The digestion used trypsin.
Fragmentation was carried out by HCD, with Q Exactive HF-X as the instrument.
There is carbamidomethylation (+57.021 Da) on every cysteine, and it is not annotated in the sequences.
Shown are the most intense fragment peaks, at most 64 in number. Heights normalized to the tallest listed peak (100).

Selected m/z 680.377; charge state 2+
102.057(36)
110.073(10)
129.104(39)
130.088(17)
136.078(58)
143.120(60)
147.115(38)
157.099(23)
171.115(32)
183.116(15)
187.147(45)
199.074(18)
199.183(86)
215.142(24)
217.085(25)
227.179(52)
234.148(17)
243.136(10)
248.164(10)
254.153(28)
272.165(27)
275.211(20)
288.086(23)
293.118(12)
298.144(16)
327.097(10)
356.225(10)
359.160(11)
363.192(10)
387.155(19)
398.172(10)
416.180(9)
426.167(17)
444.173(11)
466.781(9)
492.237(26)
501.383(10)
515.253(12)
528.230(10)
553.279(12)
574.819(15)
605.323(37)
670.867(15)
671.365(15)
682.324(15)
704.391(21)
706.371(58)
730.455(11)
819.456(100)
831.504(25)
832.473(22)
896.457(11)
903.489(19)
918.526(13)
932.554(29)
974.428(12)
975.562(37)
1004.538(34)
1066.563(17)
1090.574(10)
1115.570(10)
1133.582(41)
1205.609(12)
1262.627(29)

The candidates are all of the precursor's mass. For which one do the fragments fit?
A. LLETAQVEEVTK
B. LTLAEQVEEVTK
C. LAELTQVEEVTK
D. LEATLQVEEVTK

Option A. Totals of matched b and y ions: 9 for A, 5 for B, 4 for C and 5 for D.

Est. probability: 90%
Ions assigned:
y1 147.12
y2 248.16
y5 605.32
y6 704.39
y8 903.49
y9 1004.54
y10 1133.58
b2 227.18
b3 356.23
y1-H2O 129.10
y1-NH3 130.09
y10-H2O 1115.57
a2 199.18
Imm-E 102.06